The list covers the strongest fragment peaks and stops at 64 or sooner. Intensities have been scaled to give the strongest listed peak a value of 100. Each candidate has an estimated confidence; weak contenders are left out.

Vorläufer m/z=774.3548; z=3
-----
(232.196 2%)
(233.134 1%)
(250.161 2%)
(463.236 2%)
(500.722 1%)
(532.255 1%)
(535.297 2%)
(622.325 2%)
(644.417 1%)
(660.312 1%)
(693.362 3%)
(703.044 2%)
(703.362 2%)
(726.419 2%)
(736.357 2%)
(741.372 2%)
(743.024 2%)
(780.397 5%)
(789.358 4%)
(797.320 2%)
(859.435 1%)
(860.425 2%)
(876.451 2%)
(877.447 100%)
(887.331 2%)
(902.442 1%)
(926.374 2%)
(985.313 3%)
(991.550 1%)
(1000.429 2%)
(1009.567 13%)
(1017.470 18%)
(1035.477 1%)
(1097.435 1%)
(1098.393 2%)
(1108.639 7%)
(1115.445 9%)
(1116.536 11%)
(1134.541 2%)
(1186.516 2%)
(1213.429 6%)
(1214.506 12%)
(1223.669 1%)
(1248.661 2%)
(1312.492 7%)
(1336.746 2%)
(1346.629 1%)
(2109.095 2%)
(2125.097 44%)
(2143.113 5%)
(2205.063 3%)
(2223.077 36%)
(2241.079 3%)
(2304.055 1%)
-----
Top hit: SR[Label:13C(6)]S[Phospho]GSS[Phospho]QELDVK[Label:2H(4)]PSASPQER[Label:13C(6)]
ID confidence: toss-up, 50%
Other contenders: SR[Label:13C(6)]SGS[Phospho]S[Phospho]QELDVK[Label:2H(4)]PSASPQER[Label:13C(6)] [toss-up, 45%]
The fragments leave the site open.
Organism: Homo sapiens
Precursor neutral mass: 2320.043 Da
Marked peaks for the leading candidate: 535.297 y4; 622.325 y5; 693.362 y6; 780.397 y7; 877.447 y8; 1009.567 y9; 1108.639 y10; 1223.669 y11; 1336.746 y12; 250.161 b2; 985.313 b8; 1098.393 b9; 1213.429 b10; 1312.492 b11; 859.435 y8-H2O; 860.425 y8-NH3; 991.550 y9-H2O; 233.134 b2-NH3; 463.236 b5-H3PO4; 887.331 b8-H3PO4; 1000.429 b9-H3PO4; 1115.445 b10-H3PO4; 1214.506 b11-H3PO4; 1346.629 b12-H3PO4; 232.196 int. VK[Label:2H(4)]

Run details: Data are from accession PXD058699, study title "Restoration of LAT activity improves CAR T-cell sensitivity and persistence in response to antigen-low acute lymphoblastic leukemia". The specimen is from Homo sapiens. The protease here was trypsin. Instrument = Q Exactive HF-X. Fragments with a clear isotope pattern were recalculated as singly charged ions.